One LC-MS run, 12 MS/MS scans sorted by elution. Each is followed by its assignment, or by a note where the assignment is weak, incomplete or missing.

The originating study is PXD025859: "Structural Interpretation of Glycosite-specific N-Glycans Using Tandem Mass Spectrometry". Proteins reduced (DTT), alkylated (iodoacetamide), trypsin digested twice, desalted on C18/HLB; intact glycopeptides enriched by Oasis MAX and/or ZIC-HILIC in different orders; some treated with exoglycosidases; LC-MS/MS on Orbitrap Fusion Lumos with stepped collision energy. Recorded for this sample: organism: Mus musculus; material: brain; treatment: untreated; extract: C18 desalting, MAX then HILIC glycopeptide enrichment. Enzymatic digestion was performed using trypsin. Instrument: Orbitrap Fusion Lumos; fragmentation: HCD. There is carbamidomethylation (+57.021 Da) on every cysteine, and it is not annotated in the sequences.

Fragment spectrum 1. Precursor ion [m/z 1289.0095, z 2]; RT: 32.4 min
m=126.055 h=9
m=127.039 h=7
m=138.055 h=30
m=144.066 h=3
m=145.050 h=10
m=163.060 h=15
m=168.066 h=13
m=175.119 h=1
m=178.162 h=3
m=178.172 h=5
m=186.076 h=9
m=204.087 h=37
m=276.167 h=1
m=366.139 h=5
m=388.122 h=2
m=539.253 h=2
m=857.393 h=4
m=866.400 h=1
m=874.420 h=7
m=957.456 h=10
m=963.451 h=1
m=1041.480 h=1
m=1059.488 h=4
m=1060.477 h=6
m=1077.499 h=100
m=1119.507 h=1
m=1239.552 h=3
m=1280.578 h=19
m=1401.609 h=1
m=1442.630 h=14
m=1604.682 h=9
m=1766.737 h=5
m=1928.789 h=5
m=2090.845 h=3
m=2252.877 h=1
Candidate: NPCN[+1702.5813]ITR
Confidence: probable
Fragment matches:
m=126.055 h=9 [?]
m=127.039 h=7 [?]
m=138.055 h=30 [ox HexNAc fragment]
m=144.066 h=3 [ox HexNAc fragment]
m=145.050 h=10 [?]
m=163.060 h=15 [?]
m=168.066 h=13 [ox HexNAc-2H2O]
m=175.119 h=1 [y1]
m=178.162 h=3 [?]
m=178.172 h=5 [?]
m=186.076 h=9 [ox HexNAc-H2O]
m=204.087 h=37 [ox HexNAc]
m=276.167 h=1 [y2]
m=366.139 h=5 [ox HexHexNAc]
m=388.122 h=2 [?]
m=539.253 h=2 [Y1++]
m=857.393 h=4 [?]
m=866.400 h=1 [?]
m=874.420 h=7 [Y0]
m=957.456 h=10 [?]
m=963.451 h=1 [?]
m=1041.480 h=1 [?]
m=1059.488 h=4 [?]
m=1060.477 h=6 [?]
m=1077.499 h=100 [Y1]
m=1119.507 h=1 [?]
m=1239.552 h=3 [?]
m=1280.578 h=19 [Y2]
m=1401.609 h=1 [?]
m=1442.630 h=14 [Y3]
m=1604.682 h=9 [Y4]
m=1766.737 h=5 [Y5]
m=1928.789 h=5 [?]
m=2090.845 h=3 [?]
m=2252.877 h=1 [?]

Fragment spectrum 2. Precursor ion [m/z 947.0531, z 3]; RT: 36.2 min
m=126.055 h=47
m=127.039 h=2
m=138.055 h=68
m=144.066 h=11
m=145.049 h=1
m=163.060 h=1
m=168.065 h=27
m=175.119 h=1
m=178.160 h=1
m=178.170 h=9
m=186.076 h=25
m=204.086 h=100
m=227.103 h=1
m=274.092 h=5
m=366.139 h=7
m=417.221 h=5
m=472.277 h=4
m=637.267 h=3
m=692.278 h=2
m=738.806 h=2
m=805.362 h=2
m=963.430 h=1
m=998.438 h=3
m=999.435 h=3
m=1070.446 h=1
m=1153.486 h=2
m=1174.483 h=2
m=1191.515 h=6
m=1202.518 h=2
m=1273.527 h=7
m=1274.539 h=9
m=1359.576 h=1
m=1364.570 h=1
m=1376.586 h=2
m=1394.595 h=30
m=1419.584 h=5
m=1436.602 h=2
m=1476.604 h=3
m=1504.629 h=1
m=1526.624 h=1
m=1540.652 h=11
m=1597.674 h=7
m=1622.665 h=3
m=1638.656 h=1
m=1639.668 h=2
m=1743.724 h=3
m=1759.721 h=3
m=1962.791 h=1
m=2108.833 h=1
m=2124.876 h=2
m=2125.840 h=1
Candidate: GGN[+1647.6132]GTICDNQR
Confidence: probable
Fragment matches:
m=126.055 h=47 [?]
m=127.039 h=2 [?]
m=138.055 h=68 [ox HexNAc fragment]
m=144.066 h=11 [ox HexNAc fragment]
m=145.049 h=1 [?]
m=163.060 h=1 [?]
m=168.065 h=27 [ox HexNAc-2H2O]
m=175.119 h=1 [y1]
m=178.160 h=1 [?]
m=178.170 h=9 [?]
m=186.076 h=25 [ox HexNAc-H2O]
m=204.086 h=100 [ox HexNAc]
m=227.103 h=1 [?]
m=274.092 h=5 [?]
m=366.139 h=7 [ox HexHexNAc]
m=417.221 h=5 [y3]
m=472.277 h=4 [?]
m=637.267 h=3 [?]
m=692.278 h=2 [y5]
m=738.806 h=2 [?]
m=805.362 h=2 [y6]
m=963.430 h=1 [y8]
m=998.438 h=3 [?]
m=999.435 h=3 [?]
m=1070.446 h=1 [?]
m=1153.486 h=2 [?]
m=1174.483 h=2 [?]
m=1191.515 h=6 [Y0]
m=1202.518 h=2 [?]
m=1273.527 h=7 [?]
m=1274.539 h=9 [?]
m=1359.576 h=1 [?]
m=1364.570 h=1 [?]
m=1376.586 h=2 [?]
m=1394.595 h=30 [Y1]
m=1419.584 h=5 [?]
m=1436.602 h=2 [?]
m=1476.604 h=3 [?]
m=1504.629 h=1 [?]
m=1526.624 h=1 [?]
m=1540.652 h=11 [Y1+Fuc]
m=1597.674 h=7 [Y2]
m=1622.665 h=3 [?]
m=1638.656 h=1 [?]
m=1639.668 h=2 [?]
m=1743.724 h=3 [Y2+Fuc]
m=1759.721 h=3 [Y3]
m=1962.791 h=1 [?]
m=2108.833 h=1 [?]
m=2124.876 h=2 [?]
m=2125.840 h=1 [?]

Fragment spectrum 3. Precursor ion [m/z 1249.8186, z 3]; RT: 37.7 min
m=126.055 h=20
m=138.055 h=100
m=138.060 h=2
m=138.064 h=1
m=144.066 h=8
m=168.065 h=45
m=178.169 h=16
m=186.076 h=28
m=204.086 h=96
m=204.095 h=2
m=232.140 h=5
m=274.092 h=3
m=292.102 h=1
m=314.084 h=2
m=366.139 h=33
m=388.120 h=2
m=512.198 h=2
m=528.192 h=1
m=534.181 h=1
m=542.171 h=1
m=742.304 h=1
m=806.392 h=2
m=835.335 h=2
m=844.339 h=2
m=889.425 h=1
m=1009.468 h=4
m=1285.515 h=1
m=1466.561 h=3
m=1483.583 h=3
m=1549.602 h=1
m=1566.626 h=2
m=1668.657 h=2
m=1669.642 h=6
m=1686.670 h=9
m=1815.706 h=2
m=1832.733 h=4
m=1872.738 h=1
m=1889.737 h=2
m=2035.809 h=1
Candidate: not identified

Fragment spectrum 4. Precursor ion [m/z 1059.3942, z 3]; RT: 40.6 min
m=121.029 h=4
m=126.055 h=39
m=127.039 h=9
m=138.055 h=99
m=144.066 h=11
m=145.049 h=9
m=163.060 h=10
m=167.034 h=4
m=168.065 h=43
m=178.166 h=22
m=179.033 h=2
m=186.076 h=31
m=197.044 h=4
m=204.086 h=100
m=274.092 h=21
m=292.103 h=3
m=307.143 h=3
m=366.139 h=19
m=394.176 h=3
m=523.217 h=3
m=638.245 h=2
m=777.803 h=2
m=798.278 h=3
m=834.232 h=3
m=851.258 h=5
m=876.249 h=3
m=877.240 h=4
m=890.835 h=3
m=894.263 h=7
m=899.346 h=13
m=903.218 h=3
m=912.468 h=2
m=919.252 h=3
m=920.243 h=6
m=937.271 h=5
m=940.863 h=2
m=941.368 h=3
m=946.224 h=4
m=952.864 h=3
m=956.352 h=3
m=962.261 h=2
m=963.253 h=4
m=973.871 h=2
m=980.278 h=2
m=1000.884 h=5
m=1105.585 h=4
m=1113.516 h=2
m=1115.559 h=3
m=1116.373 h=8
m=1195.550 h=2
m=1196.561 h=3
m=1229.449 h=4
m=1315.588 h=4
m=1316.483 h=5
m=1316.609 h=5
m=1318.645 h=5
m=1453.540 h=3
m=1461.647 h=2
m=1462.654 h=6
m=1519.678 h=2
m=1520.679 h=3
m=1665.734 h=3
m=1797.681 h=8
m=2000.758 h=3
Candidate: NETHSICSACDESCK, glycosylated (about 1378 Da of glycan, composition uncertain)
Confidence: probable
Fragment matches:
m=121.029 h=4 [?]
m=126.055 h=39 [?]
m=127.039 h=9 [?]
m=138.055 h=99 [ox HexNAc fragment]
m=144.066 h=11 [ox HexNAc fragment]
m=145.049 h=9 [?]
m=163.060 h=10 [?]
m=167.034 h=4 [?]
m=168.065 h=43 [ox HexNAc-2H2O]
m=178.166 h=22 [?]
m=179.033 h=2 [?]
m=186.076 h=31 [ox HexNAc-H2O]
m=197.044 h=4 [?]
m=204.086 h=100 [ox HexNAc]
m=274.092 h=21 [?]
m=292.103 h=3 [?]
m=307.143 h=3 [y2]
m=366.139 h=19 [ox HexHexNAc]
m=394.176 h=3 [y3]
m=523.217 h=3 [y4]
m=638.245 h=2 [y5]
m=777.803 h=2 [y13++]
m=798.278 h=3 [y6]
m=834.232 h=3 [?]
m=851.258 h=5 [?]
m=876.249 h=3 [?]
m=877.240 h=4 [?]
m=890.835 h=3 [?]
m=894.263 h=7 [?]
m=899.346 h=13 [Y0++]
m=903.218 h=3 [?]
m=912.468 h=2 [?]
m=919.252 h=3 [?]
m=920.243 h=6 [?]
m=937.271 h=5 [?]
m=940.863 h=2 [?]
m=941.368 h=3 [?]
m=946.224 h=4 [?]
m=952.864 h=3 [?]
m=956.352 h=3 [y8]
m=962.261 h=2 [?]
m=963.253 h=4 [?]
m=973.871 h=2 [?]
m=980.278 h=2 [?]
m=1000.884 h=5 [Y1++]
m=1105.585 h=4 [?]
m=1113.516 h=2 [?]
m=1115.559 h=3 [?]
m=1116.373 h=8 [y9]
m=1195.550 h=2 [?]
m=1196.561 h=3 [?]
m=1229.449 h=4 [y10]
m=1315.588 h=4 [?]
m=1316.483 h=5 [y11]
m=1316.609 h=5 [?]
m=1318.645 h=5 [?]
m=1453.540 h=3 [y12]
m=1461.647 h=2 [?]
m=1462.654 h=6 [?]
m=1519.678 h=2 [?]
m=1520.679 h=3 [?]
m=1665.734 h=3 [?]
m=1797.681 h=8 [Y0]
m=2000.758 h=3 [Y1]

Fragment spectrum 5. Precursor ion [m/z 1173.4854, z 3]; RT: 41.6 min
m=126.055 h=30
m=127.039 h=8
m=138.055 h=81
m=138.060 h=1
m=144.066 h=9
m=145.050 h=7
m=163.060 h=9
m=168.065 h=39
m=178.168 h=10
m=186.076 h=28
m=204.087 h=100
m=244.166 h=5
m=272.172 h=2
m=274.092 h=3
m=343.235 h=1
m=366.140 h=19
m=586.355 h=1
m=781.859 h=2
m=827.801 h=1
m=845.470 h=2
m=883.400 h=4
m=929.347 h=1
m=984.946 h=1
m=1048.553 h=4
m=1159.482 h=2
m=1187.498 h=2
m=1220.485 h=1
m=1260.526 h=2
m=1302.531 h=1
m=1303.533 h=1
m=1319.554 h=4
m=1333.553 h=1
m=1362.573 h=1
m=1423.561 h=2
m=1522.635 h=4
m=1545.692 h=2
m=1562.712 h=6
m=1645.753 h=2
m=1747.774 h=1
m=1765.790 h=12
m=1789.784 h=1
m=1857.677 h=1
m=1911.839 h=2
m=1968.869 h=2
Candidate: GSCVNNSEEKDVPK with an N-glycan of about 1956 Da, composition not settled
Confidence: probable
Fragment matches:
m=126.055 h=30 [?]
m=127.039 h=8 [?]
m=138.055 h=81 [ox HexNAc fragment]
m=138.060 h=1 [?]
m=144.066 h=9 [ox HexNAc fragment]
m=145.050 h=7 [?]
m=163.060 h=9 [?]
m=168.065 h=39 [ox HexNAc-2H2O]
m=178.168 h=10 [?]
m=186.076 h=28 [ox HexNAc-H2O]
m=204.087 h=100 [ox HexNAc]
m=244.166 h=5 [y2]
m=272.172 h=2 [?]
m=274.092 h=3 [?]
m=343.235 h=1 [y3]
m=366.140 h=19 [ox HexHexNAc]
m=586.355 h=1 [y5]
m=781.859 h=2 [Y0++]
m=827.801 h=1 [?]
m=845.470 h=2 [?]
m=883.400 h=4 [Y1++]
m=929.347 h=1 [?]
m=984.946 h=1 [Y2++]
m=1048.553 h=4 [?]
m=1159.482 h=2 [?]
m=1187.498 h=2 [?]
m=1220.485 h=1 [b11]
m=1260.526 h=2 [?]
m=1302.531 h=1 [b12-NH3]
m=1303.533 h=1 [b12-NH3 13C]
m=1319.554 h=4 [b12]
m=1333.553 h=1 [?]
m=1362.573 h=1 [?]
m=1423.561 h=2 [?]
m=1522.635 h=4 [?]
m=1545.692 h=2 [?]
m=1562.712 h=6 [Y0]
m=1645.753 h=2 [?]
m=1747.774 h=1 [?]
m=1765.790 h=12 [Y1]
m=1789.784 h=1 [?]
m=1857.677 h=1 [?]
m=1911.839 h=2 [Y1+Fuc]
m=1968.869 h=2 [Y2]

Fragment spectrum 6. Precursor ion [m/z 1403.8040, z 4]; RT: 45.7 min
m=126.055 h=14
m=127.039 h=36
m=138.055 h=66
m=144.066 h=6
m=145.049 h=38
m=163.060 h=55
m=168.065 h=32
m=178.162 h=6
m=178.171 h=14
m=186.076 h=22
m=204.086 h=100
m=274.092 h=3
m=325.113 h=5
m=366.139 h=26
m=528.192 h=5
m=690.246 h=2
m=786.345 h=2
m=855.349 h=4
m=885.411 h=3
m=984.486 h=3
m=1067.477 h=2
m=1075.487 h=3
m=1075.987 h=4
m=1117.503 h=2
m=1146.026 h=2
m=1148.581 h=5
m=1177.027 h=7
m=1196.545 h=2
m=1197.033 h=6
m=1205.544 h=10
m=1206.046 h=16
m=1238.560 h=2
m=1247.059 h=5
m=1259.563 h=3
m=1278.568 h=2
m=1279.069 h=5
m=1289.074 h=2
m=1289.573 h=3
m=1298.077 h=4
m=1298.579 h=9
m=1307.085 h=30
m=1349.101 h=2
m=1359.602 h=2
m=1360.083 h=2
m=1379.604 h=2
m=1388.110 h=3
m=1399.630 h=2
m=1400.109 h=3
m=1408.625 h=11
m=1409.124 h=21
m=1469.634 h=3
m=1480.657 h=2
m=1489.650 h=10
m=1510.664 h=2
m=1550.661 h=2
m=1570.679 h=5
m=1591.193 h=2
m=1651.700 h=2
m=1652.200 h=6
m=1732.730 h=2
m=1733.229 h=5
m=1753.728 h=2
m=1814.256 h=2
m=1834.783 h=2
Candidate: no reliable match

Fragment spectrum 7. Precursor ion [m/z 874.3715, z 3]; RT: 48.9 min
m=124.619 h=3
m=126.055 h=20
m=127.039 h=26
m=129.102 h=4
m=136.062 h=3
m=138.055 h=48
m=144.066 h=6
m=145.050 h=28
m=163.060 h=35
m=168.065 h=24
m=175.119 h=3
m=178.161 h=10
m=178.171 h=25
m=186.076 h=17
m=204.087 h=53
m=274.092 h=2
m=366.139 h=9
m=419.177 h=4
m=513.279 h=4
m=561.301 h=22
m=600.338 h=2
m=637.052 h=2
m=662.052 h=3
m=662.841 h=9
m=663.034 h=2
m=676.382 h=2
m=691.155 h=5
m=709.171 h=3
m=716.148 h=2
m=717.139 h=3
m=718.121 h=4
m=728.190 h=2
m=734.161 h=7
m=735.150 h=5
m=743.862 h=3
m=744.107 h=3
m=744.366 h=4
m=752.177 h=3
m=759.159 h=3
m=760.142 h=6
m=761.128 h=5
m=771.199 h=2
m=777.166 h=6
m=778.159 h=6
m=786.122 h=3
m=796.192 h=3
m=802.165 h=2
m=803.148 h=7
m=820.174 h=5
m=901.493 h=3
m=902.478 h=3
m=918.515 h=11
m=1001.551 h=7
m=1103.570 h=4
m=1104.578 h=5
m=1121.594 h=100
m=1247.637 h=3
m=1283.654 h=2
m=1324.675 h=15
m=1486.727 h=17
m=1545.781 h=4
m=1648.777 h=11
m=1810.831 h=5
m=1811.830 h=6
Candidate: KN[+1702.5813]WTITR
Confidence: probable
Fragment matches:
m=124.619 h=3 [?]
m=126.055 h=20 [?]
m=127.039 h=26 [?]
m=129.102 h=4 [?]
m=136.062 h=3 [?]
m=138.055 h=48 [ox HexNAc fragment]
m=144.066 h=6 [ox HexNAc fragment]
m=145.050 h=28 [?]
m=163.060 h=35 [?]
m=168.065 h=24 [ox HexNAc-2H2O]
m=175.119 h=3 [y1]
m=178.161 h=10 [?]
m=178.171 h=25 [?]
m=186.076 h=17 [ox HexNAc-H2O]
m=204.087 h=53 [ox HexNAc]
m=274.092 h=2 [?]
m=366.139 h=9 [ox HexHexNAc]
m=419.177 h=4 [?]
m=513.279 h=4 [?]
m=561.301 h=22 [Y1++]
m=600.338 h=2 [?]
m=637.052 h=2 [?]
m=662.052 h=3 [?]
m=662.841 h=9 [Y2++]
m=663.034 h=2 [?]
m=676.382 h=2 [y5]
m=691.155 h=5 [?]
m=709.171 h=3 [?]
m=716.148 h=2 [?]
m=717.139 h=3 [?]
m=718.121 h=4 [?]
m=728.190 h=2 [?]
m=734.161 h=7 [?]
m=735.150 h=5 [?]
m=743.862 h=3 [Y3++]
m=744.107 h=3 [?]
m=744.366 h=4 [Y3++ 13C]
m=752.177 h=3 [?]
m=759.159 h=3 [?]
m=760.142 h=6 [?]
m=761.128 h=5 [?]
m=771.199 h=2 [?]
m=777.166 h=6 [?]
m=778.159 h=6 [?]
m=786.122 h=3 [?]
m=796.192 h=3 [?]
m=802.165 h=2 [?]
m=803.148 h=7 [?]
m=820.174 h=5 [?]
m=901.493 h=3 [?]
m=902.478 h=3 [?]
m=918.515 h=11 [Y0]
m=1001.551 h=7 [?]
m=1103.570 h=4 [?]
m=1104.578 h=5 [?]
m=1121.594 h=100 [Y1]
m=1247.637 h=3 [?]
m=1283.654 h=2 [?]
m=1324.675 h=15 [Y2]
m=1486.727 h=17 [Y3]
m=1545.781 h=4 [?]
m=1648.777 h=11 [Y4]
m=1810.831 h=5 [Y5]
m=1811.830 h=6 [Y5 13C]

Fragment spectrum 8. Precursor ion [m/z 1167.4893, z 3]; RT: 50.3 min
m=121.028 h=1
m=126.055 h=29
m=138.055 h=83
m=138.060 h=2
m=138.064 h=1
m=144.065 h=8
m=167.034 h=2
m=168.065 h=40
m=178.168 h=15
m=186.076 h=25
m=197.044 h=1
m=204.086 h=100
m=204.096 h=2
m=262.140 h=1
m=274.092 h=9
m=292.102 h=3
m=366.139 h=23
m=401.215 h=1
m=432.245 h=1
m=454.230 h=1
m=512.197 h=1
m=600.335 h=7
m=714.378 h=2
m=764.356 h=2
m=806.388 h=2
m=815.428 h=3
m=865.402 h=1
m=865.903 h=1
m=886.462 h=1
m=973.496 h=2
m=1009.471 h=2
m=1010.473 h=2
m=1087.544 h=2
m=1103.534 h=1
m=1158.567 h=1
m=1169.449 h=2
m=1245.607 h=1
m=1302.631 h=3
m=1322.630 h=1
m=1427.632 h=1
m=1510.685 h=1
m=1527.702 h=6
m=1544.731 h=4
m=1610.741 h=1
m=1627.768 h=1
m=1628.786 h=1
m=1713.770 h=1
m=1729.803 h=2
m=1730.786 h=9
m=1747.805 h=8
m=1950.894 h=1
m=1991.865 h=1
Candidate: QNGSANSATNPAGLDK, glycosylated (about 1956 Da of glycan, composition uncertain)
Confidence: probable
Fragment matches:
m=121.028 h=1 [?]
m=126.055 h=29 [?]
m=138.055 h=83 [ox HexNAc fragment]
m=138.060 h=2 [?]
m=138.064 h=1 [?]
m=144.065 h=8 [ox HexNAc fragment]
m=167.034 h=2 [?]
m=168.065 h=40 [ox HexNAc-2H2O]
m=178.168 h=15 [?]
m=186.076 h=25 [ox HexNAc-H2O]
m=197.044 h=1 [?]
m=204.086 h=100 [ox HexNAc]
m=204.096 h=2 [?]
m=262.140 h=1 [y2]
m=274.092 h=9 [?]
m=292.102 h=3 [?]
m=366.139 h=23 [ox HexHexNAc]
m=401.215 h=1 [?]
m=432.245 h=1 [y4]
m=454.230 h=1 [internal PAGLD]
m=512.197 h=1 [ox HexHexNAcFuc]
m=600.335 h=7 [y6]
m=714.378 h=2 [y7]
m=764.356 h=2 [?]
m=806.388 h=2 [?]
m=815.428 h=3 [y8]
m=865.402 h=1 [?]
m=865.903 h=1 [?]
m=886.462 h=1 [y9]
m=973.496 h=2 [y10]
m=1009.471 h=2 [?]
m=1010.473 h=2 [?]
m=1087.544 h=2 [y11]
m=1103.534 h=1 [?]
m=1158.567 h=1 [y12]
m=1169.449 h=2 [?]
m=1245.607 h=1 [y13]
m=1302.631 h=3 [y14]
m=1322.630 h=1 [?]
m=1427.632 h=1 [?]
m=1510.685 h=1 [?]
m=1527.702 h=6 [?]
m=1544.731 h=4 [Y0]
m=1610.741 h=1 [?]
m=1627.768 h=1 [?]
m=1628.786 h=1 [?]
m=1713.770 h=1 [?]
m=1729.803 h=2 [?]
m=1730.786 h=9 [?]
m=1747.805 h=8 [Y1]
m=1950.894 h=1 [Y2]
m=1991.865 h=1 [?]

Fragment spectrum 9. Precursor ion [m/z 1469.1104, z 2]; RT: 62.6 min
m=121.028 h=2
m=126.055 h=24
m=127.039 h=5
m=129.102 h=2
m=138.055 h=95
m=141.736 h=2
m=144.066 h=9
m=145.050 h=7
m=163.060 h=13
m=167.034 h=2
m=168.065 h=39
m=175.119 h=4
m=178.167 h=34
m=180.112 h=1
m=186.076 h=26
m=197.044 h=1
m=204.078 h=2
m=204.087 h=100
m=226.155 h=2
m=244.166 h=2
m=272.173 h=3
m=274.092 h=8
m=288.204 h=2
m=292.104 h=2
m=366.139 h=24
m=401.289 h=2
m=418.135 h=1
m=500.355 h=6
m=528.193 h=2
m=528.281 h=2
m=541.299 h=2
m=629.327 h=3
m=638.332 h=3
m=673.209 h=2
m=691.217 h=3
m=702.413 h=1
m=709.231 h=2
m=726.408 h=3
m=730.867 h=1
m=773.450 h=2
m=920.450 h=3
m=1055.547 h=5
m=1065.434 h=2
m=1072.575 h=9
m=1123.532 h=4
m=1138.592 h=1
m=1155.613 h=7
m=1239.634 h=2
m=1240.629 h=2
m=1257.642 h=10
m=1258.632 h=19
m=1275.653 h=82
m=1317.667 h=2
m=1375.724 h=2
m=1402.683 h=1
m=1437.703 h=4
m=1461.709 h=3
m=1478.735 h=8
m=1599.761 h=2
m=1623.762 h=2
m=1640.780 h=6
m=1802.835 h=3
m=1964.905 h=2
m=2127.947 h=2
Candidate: QGNASDVILR with an N-glycan of about 1865 Da, composition not settled
Confidence: probable
Fragment matches:
m=121.028 h=2 [?]
m=126.055 h=24 [?]
m=127.039 h=5 [?]
m=129.102 h=2 [?]
m=138.055 h=95 [ox HexNAc fragment]
m=141.736 h=2 [?]
m=144.066 h=9 [ox HexNAc fragment]
m=145.050 h=7 [?]
m=163.060 h=13 [?]
m=167.034 h=2 [?]
m=168.065 h=39 [ox HexNAc-2H2O]
m=175.119 h=4 [y1]
m=178.167 h=34 [?]
m=180.112 h=1 [?]
m=186.076 h=26 [ox HexNAc-H2O]
m=197.044 h=1 [?]
m=204.078 h=2 [?]
m=204.087 h=100 [ox HexNAc]
m=226.155 h=2 [?]
m=244.166 h=2 [?]
m=272.173 h=3 [?]
m=274.092 h=8 [?]
m=288.204 h=2 [y2]
m=292.104 h=2 [?]
m=366.139 h=24 [ox HexHexNAc]
m=401.289 h=2 [y3]
m=418.135 h=1 [?]
m=500.355 h=6 [y4]
m=528.193 h=2 [ox Hex2HexNAc]
m=528.281 h=2 [?]
m=541.299 h=2 [?]
m=629.327 h=3 [?]
m=638.332 h=3 [Y1++]
m=673.209 h=2 [?]
m=691.217 h=3 [?]
m=702.413 h=1 [y6]
m=709.231 h=2 [?]
m=726.408 h=3 [?]
m=730.867 h=1 [?]
m=773.450 h=2 [y7]
m=920.450 h=3 [?]
m=1055.547 h=5 [?]
m=1065.434 h=2 [?]
m=1072.575 h=9 [Y0]
m=1123.532 h=4 [?]
m=1138.592 h=1 [?]
m=1155.613 h=7 [?]
m=1239.634 h=2 [?]
m=1240.629 h=2 [?]
m=1257.642 h=10 [?]
m=1258.632 h=19 [?]
m=1275.653 h=82 [Y1]
m=1317.667 h=2 [?]
m=1375.724 h=2 [?]
m=1402.683 h=1 [?]
m=1437.703 h=4 [?]
m=1461.709 h=3 [?]
m=1478.735 h=8 [Y2]
m=1599.761 h=2 [?]
m=1623.762 h=2 [?]
m=1640.780 h=6 [Y3]
m=1802.835 h=3 [Y4]
m=1964.905 h=2 [Y5]
m=2127.947 h=2 [?]

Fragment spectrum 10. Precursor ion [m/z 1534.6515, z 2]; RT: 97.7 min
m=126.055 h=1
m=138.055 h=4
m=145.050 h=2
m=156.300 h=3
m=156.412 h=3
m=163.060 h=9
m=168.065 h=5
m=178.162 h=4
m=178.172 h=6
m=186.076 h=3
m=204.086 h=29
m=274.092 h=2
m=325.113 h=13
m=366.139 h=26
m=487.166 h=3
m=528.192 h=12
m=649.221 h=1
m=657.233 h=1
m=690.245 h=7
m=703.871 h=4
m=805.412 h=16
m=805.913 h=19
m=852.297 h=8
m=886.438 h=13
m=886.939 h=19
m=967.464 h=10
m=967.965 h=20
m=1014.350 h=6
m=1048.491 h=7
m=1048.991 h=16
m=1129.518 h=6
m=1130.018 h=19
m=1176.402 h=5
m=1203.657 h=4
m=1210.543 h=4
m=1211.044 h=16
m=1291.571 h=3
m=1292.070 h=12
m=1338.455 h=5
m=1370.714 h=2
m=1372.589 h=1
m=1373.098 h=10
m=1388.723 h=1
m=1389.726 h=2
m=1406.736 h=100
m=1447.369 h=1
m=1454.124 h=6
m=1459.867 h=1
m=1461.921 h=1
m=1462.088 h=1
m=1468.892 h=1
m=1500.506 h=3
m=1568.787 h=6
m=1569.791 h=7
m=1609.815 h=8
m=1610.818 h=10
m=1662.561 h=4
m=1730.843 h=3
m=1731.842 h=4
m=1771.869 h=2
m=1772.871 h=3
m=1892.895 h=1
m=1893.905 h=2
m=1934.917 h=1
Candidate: no peptide assigned

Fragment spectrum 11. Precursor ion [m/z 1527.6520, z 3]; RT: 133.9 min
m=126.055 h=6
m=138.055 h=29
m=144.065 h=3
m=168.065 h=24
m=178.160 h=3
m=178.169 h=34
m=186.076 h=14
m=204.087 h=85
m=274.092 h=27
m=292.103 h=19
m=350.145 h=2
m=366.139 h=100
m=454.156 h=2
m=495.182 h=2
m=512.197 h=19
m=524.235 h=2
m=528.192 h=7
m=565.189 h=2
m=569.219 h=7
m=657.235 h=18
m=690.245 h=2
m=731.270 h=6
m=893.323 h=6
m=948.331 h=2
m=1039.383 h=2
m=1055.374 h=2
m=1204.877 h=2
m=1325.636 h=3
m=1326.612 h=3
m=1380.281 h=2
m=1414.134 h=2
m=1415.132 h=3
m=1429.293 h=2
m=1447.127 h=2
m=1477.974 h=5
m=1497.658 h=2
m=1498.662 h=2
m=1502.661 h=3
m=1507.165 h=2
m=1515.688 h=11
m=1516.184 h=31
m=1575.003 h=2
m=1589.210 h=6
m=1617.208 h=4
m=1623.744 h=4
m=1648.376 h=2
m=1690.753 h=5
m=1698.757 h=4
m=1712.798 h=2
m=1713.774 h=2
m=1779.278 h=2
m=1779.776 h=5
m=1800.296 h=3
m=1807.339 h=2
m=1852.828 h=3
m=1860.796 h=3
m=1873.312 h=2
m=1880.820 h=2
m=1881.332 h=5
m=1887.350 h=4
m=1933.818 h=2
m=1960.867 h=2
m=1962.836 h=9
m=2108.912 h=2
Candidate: none found

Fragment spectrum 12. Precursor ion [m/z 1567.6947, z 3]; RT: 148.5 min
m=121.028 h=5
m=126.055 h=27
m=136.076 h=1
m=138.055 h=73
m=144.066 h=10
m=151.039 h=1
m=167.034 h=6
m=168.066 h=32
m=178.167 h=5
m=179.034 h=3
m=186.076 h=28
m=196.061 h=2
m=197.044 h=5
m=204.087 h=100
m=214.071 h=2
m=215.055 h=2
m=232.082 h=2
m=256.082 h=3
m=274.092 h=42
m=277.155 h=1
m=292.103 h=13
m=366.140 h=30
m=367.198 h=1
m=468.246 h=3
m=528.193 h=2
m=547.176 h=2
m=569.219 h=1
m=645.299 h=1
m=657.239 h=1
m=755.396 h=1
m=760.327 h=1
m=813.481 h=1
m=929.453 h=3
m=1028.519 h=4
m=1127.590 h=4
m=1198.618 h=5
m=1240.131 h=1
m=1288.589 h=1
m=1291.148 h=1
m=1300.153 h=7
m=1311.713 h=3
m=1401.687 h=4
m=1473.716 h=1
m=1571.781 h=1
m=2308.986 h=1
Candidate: YIITWDHVVALSNESTVTGYK plus an N-glycan near 2305 Da; its composition is open
Confidence: probable
Fragment matches:
m=121.028 h=5 [?]
m=126.055 h=27 [?]
m=136.076 h=1 [imm(Y)]
m=138.055 h=73 [ox HexNAc fragment]
m=144.066 h=10 [ox HexNAc fragment]
m=151.039 h=1 [?]
m=167.034 h=6 [?]
m=168.066 h=32 [ox HexNAc-2H2O]
m=178.167 h=5 [?]
m=179.034 h=3 [?]
m=186.076 h=28 [ox HexNAc-H2O]
m=196.061 h=2 [?]
m=197.044 h=5 [?]
m=204.087 h=100 [ox HexNAc]
m=214.071 h=2 [?]
m=215.055 h=2 [?]
m=232.082 h=2 [?]
m=256.082 h=3 [?]
m=274.092 h=42 [?]
m=277.155 h=1 [b2]
m=292.103 h=13 [?]
m=366.140 h=30 [ox HexHexNAc]
m=367.198 h=1 [y3]
m=468.246 h=3 [y4]
m=528.193 h=2 [ox Hex2HexNAc]
m=547.176 h=2 [?]
m=569.219 h=1 [?]
m=645.299 h=1 [?]
m=657.239 h=1 [?]
m=755.396 h=1 [y7]
m=760.327 h=1 [?]
m=813.481 h=1 [?]
m=929.453 h=3 [b7]
m=1028.519 h=4 [b8]
m=1127.590 h=4 [b9]
m=1198.618 h=5 [b10]
m=1240.131 h=1 [?]
m=1288.589 h=1 [?]
m=1291.148 h=1 [?]
m=1300.153 h=7 [Y1++]
m=1311.713 h=3 [b11]
m=1401.687 h=4 [Y2++]
m=1473.716 h=1 [?]
m=1571.781 h=1 [?]
m=2308.986 h=1 [?]